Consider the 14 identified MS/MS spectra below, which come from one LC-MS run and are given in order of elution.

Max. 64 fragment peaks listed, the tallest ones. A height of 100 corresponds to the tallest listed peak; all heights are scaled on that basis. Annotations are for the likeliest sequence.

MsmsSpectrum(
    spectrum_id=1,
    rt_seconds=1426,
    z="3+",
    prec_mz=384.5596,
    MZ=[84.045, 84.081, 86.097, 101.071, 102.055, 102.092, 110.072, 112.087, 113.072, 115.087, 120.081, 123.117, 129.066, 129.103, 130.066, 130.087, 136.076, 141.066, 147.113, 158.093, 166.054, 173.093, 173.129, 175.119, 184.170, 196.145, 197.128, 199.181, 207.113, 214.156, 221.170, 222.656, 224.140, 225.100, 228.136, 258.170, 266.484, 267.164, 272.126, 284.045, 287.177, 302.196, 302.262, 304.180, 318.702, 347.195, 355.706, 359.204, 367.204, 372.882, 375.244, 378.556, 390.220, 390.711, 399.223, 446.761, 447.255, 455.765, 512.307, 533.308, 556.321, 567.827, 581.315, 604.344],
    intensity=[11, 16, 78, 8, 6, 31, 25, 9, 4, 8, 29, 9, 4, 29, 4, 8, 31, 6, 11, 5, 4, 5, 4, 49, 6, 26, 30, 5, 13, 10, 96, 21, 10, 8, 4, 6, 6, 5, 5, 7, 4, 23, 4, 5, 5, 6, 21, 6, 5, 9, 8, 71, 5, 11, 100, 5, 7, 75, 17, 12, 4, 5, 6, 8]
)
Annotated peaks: 399.223 (y6++); 86.097 (L/I immonium); 455.765 (y7++); 378.556 (precursor-H2O+++); 175.119 (y1); 110.072 (H immonium); 355.706 (y5++); 222.656 (y3++); 512.307 (y8++); 390.711 (y6-NH3++); 84.045 (E-H2O immonium); 224.140 (b2-H2O); 214.156 (a2); 112.087 (R-NH3 immonium); 101.071 (a1); 225.100 (SH internal); 447.255 (y7-NH3++); 102.055 (E immonium); 347.195 (y5-NH3++); 266.484 (y6+++); 390.220 (y6-H2O++); 304.180 (y7+++); 158.093 (y1-NH3); 446.761 (y7-H2O++); 287.177 (y4++); 556.321 (y4-NH3)
Suggested sequence: QLISHEIRR
Match confidence: 99%
Chemical formula: C49H86N18O14
Monoisotopic mass: 1150.6571 Da

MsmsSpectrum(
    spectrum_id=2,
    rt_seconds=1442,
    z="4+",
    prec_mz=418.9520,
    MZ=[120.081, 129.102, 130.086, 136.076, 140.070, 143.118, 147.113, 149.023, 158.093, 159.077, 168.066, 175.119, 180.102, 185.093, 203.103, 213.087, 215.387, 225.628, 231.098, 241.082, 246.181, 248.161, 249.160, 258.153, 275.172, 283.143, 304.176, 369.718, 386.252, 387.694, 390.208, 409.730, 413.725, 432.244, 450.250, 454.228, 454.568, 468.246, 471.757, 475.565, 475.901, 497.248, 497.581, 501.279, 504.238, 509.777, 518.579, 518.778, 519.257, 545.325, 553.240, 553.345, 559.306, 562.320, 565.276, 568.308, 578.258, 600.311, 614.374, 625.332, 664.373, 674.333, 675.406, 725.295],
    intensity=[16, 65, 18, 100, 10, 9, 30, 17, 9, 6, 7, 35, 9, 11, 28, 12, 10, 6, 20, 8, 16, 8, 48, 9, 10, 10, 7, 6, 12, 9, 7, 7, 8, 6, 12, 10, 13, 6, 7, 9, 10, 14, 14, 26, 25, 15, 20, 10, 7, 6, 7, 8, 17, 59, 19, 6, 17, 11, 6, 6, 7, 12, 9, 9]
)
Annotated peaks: 136.076 (Y immonium); 175.119 (y1); 203.103 (a2); 501.279 (y4-CH4SO); 231.098 (b2); 565.276 (y4); 509.777 (y8-H2O++); 213.087 (b2-H2O); 386.252 (y3-CH4SO); 450.250 (y3); 600.311 (y9++); 283.143 (y4++); 518.778 (y8++); 158.093 (y1-NH3); 390.208 (y6++); 568.308 (y9-CH4SO++); 225.628 (y3++)
Suggested sequence: TEENYKETIDKM[Oxidation]R
Match confidence: 99%
Chemical formula: C69H113N19O27S
Monoisotopic mass: 1671.7774 Da

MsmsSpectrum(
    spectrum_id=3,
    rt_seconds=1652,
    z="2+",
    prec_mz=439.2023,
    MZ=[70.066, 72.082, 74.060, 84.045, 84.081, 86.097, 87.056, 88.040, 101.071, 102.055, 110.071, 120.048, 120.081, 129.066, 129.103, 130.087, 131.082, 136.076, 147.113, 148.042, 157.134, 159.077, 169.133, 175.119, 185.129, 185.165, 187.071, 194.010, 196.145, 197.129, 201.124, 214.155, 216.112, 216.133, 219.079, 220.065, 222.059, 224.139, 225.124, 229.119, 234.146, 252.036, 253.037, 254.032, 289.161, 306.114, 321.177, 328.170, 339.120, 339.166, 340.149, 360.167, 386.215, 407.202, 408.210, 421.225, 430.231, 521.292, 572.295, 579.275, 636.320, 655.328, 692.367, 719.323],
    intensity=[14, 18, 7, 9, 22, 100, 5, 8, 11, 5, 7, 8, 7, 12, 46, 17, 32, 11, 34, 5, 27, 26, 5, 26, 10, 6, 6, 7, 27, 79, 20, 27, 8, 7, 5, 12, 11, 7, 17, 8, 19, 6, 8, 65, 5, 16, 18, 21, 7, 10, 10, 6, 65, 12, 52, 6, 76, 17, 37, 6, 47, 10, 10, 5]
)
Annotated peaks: 386.215 (y3); 572.295 (y4); 131.082 (a2); 159.077 (b2); 175.119 (y1); 328.170 (y5-CH4SO++); 306.114 (b3); 70.066 (P immonium); 407.202 (precursor-CH4SO++); 655.328 (y5-CH4SO); 360.167 (y5++); 719.323 (y5); 289.161 (y2); 87.056 (N immonium)
Suggested sequence: SAM[Oxidation]WPNR
Match confidence: 99%
Chemical formula: C37H56N12O11S
Monoisotopic mass: 876.3912 Da

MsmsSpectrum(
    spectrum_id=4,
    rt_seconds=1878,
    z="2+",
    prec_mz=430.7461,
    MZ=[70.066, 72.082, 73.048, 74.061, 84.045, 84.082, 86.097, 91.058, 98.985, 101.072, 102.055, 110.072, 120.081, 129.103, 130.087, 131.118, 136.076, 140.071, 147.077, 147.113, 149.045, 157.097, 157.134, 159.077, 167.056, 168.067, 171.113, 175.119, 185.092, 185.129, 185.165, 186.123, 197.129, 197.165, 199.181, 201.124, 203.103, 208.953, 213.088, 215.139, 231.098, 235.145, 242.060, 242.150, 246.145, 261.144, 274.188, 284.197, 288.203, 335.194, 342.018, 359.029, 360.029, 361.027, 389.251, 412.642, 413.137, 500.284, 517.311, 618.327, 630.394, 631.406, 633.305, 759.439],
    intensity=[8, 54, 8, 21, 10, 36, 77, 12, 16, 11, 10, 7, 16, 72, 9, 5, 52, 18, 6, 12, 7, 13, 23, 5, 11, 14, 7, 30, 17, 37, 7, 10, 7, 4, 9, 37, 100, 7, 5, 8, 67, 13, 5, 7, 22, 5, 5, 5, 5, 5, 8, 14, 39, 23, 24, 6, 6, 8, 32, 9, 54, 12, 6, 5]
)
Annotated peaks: 203.103 (a2); 86.097 (L/I immonium); 231.098 (b2); 630.394 (y5); 517.311 (y4); 175.119 (y1); 389.251 (y3); 74.061 (a1); 101.072 (Q immonium); 84.045 (E-H2O immonium); 102.055 (E immonium); 500.284 (y4-NH3); 213.088 (b2-H2O); 288.203 (y2); 759.439 (y6)
Suggested sequence: TELQTLR
Match confidence: 99%
Chemical formula: C36H65N11O13
Monoisotopic mass: 859.4763 Da

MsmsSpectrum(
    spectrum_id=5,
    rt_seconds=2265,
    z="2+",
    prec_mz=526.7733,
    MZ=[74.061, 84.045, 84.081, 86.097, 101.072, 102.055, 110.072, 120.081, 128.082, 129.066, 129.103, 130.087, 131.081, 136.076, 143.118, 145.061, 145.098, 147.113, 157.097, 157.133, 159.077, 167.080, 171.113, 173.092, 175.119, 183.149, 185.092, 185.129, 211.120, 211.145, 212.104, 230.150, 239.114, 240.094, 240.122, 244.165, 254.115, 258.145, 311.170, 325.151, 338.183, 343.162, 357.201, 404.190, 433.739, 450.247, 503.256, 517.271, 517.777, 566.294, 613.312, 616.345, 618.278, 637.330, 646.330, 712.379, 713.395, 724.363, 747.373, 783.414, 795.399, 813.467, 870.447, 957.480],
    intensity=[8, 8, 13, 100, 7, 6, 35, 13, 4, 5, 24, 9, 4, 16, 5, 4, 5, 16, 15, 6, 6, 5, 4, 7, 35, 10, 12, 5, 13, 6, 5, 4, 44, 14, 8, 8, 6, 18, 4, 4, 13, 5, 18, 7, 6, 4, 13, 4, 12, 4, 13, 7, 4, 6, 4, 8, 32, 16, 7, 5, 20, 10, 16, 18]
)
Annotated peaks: 86.097 (L/I immonium); 129.103 (y1-H2O); 795.399 (y8); 258.145 (b3); 724.363 (y7); 147.113 (y1); 120.081 (F immonium); 84.081 (K-NH3 immonium); 130.087 (y1-NH3); 637.330 (y6); 566.294 (y5); 230.150 (a3); 311.170 (b4-H2O); 145.061 (b2)
Suggested sequence: SGIASAANSFK
Match confidence: 99%
Chemical formula: C45H73N13O16
Monoisotopic mass: 1051.5298 Da

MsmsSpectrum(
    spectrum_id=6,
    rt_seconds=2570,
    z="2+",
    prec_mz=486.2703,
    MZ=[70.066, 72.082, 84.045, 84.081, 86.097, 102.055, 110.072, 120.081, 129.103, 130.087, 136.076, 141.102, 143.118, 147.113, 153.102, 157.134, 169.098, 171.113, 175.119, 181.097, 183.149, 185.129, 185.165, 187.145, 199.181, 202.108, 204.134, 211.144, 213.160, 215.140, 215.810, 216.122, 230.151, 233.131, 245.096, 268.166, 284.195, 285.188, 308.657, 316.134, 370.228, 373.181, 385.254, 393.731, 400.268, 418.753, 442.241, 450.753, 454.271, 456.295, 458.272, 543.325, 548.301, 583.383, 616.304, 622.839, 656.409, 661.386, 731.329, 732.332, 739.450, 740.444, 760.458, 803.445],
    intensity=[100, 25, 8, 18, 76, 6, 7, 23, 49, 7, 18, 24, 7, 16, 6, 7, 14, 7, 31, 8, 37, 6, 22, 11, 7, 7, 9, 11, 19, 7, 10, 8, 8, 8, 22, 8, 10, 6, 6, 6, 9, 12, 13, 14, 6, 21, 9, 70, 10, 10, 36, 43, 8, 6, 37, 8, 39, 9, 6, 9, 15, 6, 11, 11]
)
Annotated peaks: 70.066 (P immonium); 86.097 (L/I immonium); 450.753 (y8++); 543.325 (y5); 656.409 (y6); 183.149 (PL-CO internal); 175.119 (y1); 141.102 (a2); 245.096 (PM[Oxidation] internal); 418.753 (y8-CH4SO++); 739.450 (y7-CH4SO); 169.098 (b2); 385.254 (y3); 211.144 (PL internal); 803.445 (y7); 454.271 (precursor-CH4SO++); 456.295 (y4); 442.241 (y8-NH3++); 316.134 (b3)
Suggested sequence: APM[Oxidation]LSAPLR
Match confidence: 99%
Chemical formula: C42H74N12O12S
Monoisotopic mass: 970.5270 Da

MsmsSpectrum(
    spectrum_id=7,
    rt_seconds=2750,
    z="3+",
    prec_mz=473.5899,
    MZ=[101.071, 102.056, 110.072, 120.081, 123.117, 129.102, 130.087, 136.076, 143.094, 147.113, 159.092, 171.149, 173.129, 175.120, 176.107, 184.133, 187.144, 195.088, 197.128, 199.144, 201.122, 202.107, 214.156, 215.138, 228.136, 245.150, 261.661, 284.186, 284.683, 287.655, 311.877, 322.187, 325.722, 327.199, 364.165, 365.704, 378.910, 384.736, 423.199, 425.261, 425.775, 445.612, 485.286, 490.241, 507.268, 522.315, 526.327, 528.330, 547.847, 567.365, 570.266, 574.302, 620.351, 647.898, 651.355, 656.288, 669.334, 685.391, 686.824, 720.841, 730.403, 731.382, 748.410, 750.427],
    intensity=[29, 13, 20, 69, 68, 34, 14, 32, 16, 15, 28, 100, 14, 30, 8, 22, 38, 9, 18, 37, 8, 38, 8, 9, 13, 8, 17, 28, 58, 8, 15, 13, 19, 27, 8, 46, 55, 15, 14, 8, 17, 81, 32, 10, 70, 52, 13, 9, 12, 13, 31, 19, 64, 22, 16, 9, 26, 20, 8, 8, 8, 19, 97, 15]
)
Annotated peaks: 120.081 (F immonium); 522.315 (y4); 570.266 (b5); 175.120 (y1); 669.334 (b6); 110.072 (H immonium); 261.661 (y4++); 651.355 (y5); 750.427 (y6); 423.199 (b4); 102.056 (E immonium); 195.088 (b2); 425.261 (y3)
Suggested sequence: HGVEFVVEPHLR
Match confidence: 99%
Chemical formula: C65H99N19O17
Monoisotopic mass: 1417.7466 Da

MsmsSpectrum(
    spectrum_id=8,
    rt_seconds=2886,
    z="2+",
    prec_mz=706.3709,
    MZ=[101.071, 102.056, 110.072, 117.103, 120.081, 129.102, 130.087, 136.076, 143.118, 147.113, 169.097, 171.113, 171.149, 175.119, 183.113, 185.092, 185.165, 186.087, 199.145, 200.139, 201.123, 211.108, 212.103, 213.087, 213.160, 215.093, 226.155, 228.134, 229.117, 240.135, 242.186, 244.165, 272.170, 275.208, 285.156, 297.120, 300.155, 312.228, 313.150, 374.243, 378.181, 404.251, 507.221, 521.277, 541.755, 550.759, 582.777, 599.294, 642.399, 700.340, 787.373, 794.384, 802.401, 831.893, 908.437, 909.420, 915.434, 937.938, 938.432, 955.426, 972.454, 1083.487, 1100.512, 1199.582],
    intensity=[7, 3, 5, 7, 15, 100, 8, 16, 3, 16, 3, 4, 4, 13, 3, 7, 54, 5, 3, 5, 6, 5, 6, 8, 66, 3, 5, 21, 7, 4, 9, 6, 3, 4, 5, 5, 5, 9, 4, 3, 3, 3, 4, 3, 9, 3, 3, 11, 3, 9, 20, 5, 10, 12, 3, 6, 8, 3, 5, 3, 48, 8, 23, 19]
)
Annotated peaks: 213.160 (b2); 185.165 (a2); 972.454 (y9); 1100.512 (y10); 228.134 (VQ internal); 787.373 (y7); 1199.582 (y11); 136.076 (Y immonium); 120.081 (F immonium); 175.119 (y1); 599.294 (y5); 541.755 (y10-H2O++); 700.340 (y6); 312.228 (b3); 915.434 (y8); 1083.487 (y10-NH3); 101.071 (Q immonium); 285.156 (VQG internal); 200.139 (VQ-CO internal); 186.087 (QG internal); 171.149 (VV-CO internal); 199.145 (VV internal); 550.759 (y10++); 955.426 (y9-NH3)
Suggested sequence: IVVQGQSTGGYFR
Match confidence: 99%
Chemical formula: C63H98N18O19
Monoisotopic mass: 1410.7256 Da

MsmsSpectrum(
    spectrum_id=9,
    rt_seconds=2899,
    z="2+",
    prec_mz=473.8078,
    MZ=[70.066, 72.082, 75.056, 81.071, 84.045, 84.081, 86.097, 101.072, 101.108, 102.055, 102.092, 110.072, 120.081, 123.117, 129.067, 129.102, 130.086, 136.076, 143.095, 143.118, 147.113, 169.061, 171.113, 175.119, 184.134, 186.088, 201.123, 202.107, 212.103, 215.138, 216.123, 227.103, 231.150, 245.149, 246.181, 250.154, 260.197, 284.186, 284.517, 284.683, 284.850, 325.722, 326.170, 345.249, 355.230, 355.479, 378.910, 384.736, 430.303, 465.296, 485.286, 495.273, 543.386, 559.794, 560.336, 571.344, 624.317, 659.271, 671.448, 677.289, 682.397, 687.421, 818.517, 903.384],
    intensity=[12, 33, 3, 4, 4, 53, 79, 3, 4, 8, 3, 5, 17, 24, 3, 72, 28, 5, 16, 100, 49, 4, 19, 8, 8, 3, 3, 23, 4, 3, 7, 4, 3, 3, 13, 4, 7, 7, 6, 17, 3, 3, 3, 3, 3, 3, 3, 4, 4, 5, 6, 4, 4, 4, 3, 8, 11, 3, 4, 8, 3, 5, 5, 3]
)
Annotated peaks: 86.097 (L/I immonium); 129.102 (y1-H2O); 84.081 (K-NH3 immonium); 147.113 (y1); 130.086 (y1-NH3); 120.081 (F immonium); 260.197 (y2); 465.296 (precursor-NH3++); 818.517 (y7); 687.421 (b6); 101.108 (a1); 84.045 (Q-NH3 immonium); 430.303 (y4); 250.154 (b4-H2O++); 671.448 (y6); 543.386 (y5); 101.072 (Q immonium)
Suggested sequence: KFQIGLLK
Match confidence: 99%
Chemical formula: C46H79N11O10
Monoisotopic mass: 945.6011 Da

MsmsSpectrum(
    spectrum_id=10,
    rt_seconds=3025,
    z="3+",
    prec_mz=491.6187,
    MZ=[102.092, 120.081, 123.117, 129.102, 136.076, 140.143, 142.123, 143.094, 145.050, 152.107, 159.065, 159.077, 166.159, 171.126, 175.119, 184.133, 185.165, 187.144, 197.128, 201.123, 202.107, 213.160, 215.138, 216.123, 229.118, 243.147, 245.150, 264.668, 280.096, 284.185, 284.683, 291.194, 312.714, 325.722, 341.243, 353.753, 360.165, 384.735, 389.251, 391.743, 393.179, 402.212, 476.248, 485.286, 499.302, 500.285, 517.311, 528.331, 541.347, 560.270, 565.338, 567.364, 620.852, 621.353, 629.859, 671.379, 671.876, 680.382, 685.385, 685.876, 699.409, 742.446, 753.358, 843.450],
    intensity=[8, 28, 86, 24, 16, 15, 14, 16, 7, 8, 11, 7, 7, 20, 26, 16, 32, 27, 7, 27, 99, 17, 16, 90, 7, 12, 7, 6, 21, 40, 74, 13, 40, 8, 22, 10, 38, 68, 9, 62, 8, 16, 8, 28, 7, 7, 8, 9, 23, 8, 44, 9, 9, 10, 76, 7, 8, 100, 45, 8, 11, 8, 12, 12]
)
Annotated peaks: 680.382 (y11++); 629.859 (y10++); 565.338 (y9++); 187.144 (a2); 175.119 (y1); 215.138 (b2); 843.450 (b7); 621.353 (y10-H2O++ M+1); 620.852 (y10-H2O++); 389.251 (y3); 517.311 (y4); 671.876 (y11-NH3++); 499.302 (y4-H2O); 197.128 (b2-H2O); 671.379 (y11-H2O++); 500.285 (y4-NH3)
Suggested sequence: LTELRTELQTLR
Match confidence: 99%
Chemical formula: C63H113N19O21
Monoisotopic mass: 1471.8358 Da

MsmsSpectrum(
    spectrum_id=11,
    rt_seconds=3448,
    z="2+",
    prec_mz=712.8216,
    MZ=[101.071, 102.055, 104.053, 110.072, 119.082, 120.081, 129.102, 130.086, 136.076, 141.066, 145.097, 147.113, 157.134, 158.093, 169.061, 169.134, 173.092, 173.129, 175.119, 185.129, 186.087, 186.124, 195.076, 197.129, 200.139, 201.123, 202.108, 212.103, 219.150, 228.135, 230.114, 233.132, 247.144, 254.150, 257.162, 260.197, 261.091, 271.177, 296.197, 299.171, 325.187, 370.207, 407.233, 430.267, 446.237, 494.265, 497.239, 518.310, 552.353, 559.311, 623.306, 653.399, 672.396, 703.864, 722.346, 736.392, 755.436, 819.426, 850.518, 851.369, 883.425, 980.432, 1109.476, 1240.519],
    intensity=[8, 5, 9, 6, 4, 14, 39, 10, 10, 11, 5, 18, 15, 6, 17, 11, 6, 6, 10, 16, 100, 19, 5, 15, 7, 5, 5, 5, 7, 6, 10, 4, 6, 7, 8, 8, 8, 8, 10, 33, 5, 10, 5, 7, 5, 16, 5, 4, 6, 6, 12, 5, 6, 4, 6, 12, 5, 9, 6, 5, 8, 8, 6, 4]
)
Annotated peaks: 185.129 (b2); 157.134 (a2); 120.081 (F immonium); 175.119 (y1); 104.053 (M immonium); 980.432 (y8); 158.093 (y1-NH3); 722.346 (y6); 1109.476 (y9); 446.237 (y4); 102.055 (E immonium); 1240.519 (y10)
Suggested sequence: ALMEEEFEAAER
Match confidence: 90%
Chemical formula: C60H93N15O23S
Monoisotopic mass: 1423.6289 Da
Probable co-eluting peptide: ANIAGKPVVTATQM[Oxidation]LESM[Oxidation]IK, 3+, precursor 712.05. Ions: 147.113 (y1); 186.087 (b2); 260.197 (y2); 299.171 (b3); 370.207 (b4); 407.233 (y3); 494.265 (y4); 623.306 (y5); 736.392 (y6); 850.518 (b9); 883.425 (y7)

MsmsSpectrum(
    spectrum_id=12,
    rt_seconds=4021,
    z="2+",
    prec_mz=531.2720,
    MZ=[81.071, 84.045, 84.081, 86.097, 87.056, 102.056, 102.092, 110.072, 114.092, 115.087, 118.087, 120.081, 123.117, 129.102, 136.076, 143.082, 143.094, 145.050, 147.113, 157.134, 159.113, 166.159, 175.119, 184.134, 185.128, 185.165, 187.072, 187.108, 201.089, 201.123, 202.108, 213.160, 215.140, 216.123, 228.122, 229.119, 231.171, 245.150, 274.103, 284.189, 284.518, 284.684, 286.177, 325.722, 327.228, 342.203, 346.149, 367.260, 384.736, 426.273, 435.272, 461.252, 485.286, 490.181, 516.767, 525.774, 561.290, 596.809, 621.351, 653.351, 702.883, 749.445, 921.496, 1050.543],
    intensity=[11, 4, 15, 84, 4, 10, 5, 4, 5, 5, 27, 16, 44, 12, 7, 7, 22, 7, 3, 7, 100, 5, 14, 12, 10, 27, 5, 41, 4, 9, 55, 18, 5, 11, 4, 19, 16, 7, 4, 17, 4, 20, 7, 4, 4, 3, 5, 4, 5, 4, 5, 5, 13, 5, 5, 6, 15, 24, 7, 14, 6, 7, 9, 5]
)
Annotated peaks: 86.097 (L/I immonium); 118.087 (y1); 229.119 (b2); 213.160 (y2-H2O); 231.171 (y2); 102.056 (E immonium); 201.123 (a2); 84.045 (E-H2O immonium); 342.203 (b3)
Suggested sequence: VEITDSGELV
Match confidence: 90%
Chemical formula: C45H76N10O19
Monoisotopic mass: 1060.5288 Da
Probable co-eluting peptide: SVVLAAEGDKWFLR, 3+, precursor 530.96. Ions: 175.119 (y1); 187.108 (b2); 286.177 (b3); 435.272 (y3); 621.351 (y4); 749.445 (y5); 921.496 (y7); 1050.543 (y8)

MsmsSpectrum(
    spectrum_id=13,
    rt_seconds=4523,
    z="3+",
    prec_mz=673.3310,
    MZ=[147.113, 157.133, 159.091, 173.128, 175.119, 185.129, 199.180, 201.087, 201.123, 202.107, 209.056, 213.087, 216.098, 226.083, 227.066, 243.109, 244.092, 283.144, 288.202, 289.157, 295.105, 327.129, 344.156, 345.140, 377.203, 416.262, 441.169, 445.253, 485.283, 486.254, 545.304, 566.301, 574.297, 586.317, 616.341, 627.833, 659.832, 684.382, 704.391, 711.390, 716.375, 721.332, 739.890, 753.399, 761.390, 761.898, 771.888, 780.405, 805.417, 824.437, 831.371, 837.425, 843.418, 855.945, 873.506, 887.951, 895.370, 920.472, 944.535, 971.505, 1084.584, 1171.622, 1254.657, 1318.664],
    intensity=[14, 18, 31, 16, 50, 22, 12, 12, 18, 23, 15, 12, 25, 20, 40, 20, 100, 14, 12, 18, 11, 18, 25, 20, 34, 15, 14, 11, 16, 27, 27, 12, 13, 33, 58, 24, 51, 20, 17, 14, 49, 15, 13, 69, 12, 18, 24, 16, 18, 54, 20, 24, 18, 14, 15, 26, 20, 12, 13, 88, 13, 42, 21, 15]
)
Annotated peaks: 244.092 (b2); 971.505 (y8); 753.399 (y6); 616.341 (y5); 824.437 (y7); 659.832 (y11++); 175.119 (y1); 716.375 (y12++); 1171.622 (y10); 227.066 (b2-NH3); 377.203 (y6++); 586.317 (y10++); 486.254 (y8++); 545.304 (y4); 887.951 (y15++); 216.098 (a2); 344.156 (QTN internal); 627.833 (y11-CH4SO++); 771.888 (y13-NH3++); 837.425 (y14++); 1254.657 (y11-CH4SO); 243.109 (NQ internal); 226.083 (b2-H2O); 345.140 (b3); 327.129 (b3-H2O); 201.123 (SI internal); 173.128 (SI-CO internal); 780.405 (y13++); 1318.664 (y11); 416.262 (y3); 855.945 (y15-CH4SO++); 441.169 (b4-H2O); 1084.584 (y9); 288.202 (y2); 201.087 (AE internal)
Suggested sequence: DQTNQLM[Oxidation]SIFAHAEQLR
Match confidence: 99%
Chemical formula: C85H136N26O29S
Monoisotopic mass: 2016.9687 Da

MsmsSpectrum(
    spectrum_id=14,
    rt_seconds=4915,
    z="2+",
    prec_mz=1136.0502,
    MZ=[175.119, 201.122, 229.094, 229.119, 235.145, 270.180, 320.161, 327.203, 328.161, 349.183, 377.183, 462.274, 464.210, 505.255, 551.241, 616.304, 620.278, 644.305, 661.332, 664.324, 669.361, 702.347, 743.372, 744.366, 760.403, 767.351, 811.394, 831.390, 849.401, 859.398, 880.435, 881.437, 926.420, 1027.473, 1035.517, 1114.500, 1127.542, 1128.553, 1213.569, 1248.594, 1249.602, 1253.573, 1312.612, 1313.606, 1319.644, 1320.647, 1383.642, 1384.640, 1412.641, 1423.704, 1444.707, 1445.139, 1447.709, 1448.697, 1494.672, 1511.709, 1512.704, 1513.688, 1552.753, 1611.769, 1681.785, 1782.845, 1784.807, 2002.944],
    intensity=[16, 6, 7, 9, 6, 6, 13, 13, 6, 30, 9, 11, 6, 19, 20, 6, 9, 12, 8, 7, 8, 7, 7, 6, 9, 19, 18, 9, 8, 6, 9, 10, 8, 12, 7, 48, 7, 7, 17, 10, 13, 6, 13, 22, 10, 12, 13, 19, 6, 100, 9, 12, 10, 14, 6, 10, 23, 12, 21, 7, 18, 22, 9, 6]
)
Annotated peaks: 767.351 (y6); 505.255 (y4); 1384.640 (y12 M+1); 175.119 (y1); 1312.612 (y11); 1383.642 (y12); 320.161 (b3); 1320.647 (y12-CH4SO M+1); 644.305 (b6-NH3); 881.437 (y7 M+1); 1447.709 (y13-CH4SO); 1511.709 (y13); 1319.644 (y12-CH4SO); 880.435 (y7); 620.278 (y5); 760.403 (b7); 661.332 (b6); 1127.542 (precursor-NH3++); 743.372 (b7-NH3); 1494.672 (y13-NH3); 328.161 (NNV internal); 235.145 (a2)
Suggested sequence: VYGLNNVQAGEM[Oxidation]VIFDC[Carbamidomethyl]GLR
Match confidence: 98%
Chemical formula: C98H155N27O31S2
Monoisotopic mass: 2270.0824 Da

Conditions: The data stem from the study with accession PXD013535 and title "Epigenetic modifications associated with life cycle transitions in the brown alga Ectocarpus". The material is from Ectocarpus siliculosus. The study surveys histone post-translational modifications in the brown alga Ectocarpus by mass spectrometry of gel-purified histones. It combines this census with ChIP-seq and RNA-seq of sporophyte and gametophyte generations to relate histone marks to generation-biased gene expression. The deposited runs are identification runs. Conditions of this sample: strain: Ec32; material: histones from isolated nuclei; extract: acid-extracted histones, SDS-PAGE gel band, protease digest. Proteolysis: trypsin. The spectra come from Q Exactive HF-X, and fragmentation was by HCD.